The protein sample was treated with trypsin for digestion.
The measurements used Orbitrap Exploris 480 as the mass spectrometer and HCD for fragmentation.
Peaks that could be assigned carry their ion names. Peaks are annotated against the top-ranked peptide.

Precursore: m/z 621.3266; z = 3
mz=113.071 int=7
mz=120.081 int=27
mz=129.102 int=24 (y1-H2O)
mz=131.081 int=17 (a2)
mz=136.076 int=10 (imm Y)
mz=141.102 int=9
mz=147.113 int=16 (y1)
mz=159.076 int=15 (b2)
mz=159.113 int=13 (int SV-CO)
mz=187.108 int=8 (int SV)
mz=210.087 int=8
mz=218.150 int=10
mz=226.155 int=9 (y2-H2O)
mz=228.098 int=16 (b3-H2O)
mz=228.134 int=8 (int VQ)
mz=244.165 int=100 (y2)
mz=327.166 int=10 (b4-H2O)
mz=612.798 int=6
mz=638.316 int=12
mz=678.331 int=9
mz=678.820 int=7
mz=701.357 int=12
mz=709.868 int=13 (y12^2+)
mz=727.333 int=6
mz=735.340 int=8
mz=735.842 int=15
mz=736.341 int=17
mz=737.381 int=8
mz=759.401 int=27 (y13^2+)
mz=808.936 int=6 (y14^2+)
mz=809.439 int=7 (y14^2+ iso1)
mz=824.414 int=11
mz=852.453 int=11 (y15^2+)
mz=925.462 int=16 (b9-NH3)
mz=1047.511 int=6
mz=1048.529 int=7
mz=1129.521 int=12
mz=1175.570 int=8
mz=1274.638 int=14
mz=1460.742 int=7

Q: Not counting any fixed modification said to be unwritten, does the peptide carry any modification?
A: Nope.

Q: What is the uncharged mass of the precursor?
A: The m/z less the proton mass (1.00728), all multiplied by 3, is 1860.958 Da.

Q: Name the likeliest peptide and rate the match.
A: ASSVVQELQNKYGVDPK (0.99)
Probable co-eluting peptide: IGM[Oxidation]TSVFSAEGK [z=2] - y6 638.316, y7 737.381, y8 824.414, y11 1129.521